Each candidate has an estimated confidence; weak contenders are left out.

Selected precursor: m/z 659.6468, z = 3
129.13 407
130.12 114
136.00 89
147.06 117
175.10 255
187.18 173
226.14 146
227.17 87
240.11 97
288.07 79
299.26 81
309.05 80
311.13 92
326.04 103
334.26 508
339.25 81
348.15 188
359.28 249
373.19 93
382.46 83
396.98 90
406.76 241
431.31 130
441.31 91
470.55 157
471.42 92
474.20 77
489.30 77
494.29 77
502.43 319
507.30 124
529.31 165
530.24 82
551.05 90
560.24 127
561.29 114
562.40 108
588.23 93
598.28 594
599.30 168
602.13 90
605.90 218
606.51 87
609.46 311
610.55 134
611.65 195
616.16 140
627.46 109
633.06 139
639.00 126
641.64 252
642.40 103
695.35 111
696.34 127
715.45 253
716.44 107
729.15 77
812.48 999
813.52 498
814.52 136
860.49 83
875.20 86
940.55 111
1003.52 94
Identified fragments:
a1	129.13
y1	175.10
y2	288.07
b6-H3PO4++	348.15
y3	359.28
y8++	406.76
y4	474.20
y14-H3PO4+++	489.30
b4	529.31
b5-H3PO4	598.28
b5-H3PO4 isotope	599.30
y12++	641.64
b6-H3PO4	695.35
y7	715.45
y7 isotope	716.44
y8	812.48
y8 isotope	813.52
y9	940.55
Candidate sequences: {"REQDS[Phospho]PPM[Oxidation]KPGALDAIR": "99%"}
PTMs: phosphorylation on S5 and oxidation on M8
Calculated monoisotopic mass: 1975.9187 Da
Intensity explained: 45%
Backbone bonds with an ion: 9 of 16
From protein: Reticulon-1 (Rtn1, Q8K0T0)
Location: 483-499
Precursor neutral mass: 1975.919 Da
Residues the ladder does not order: R1-D4, P6-M8, G11-L13

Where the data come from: Species of origin: Mus musculus. MS/MS acquired on Orbitrap Fusion Lumos. Low-resolution MS/MS; allow 0.5 m/z on fragment masses.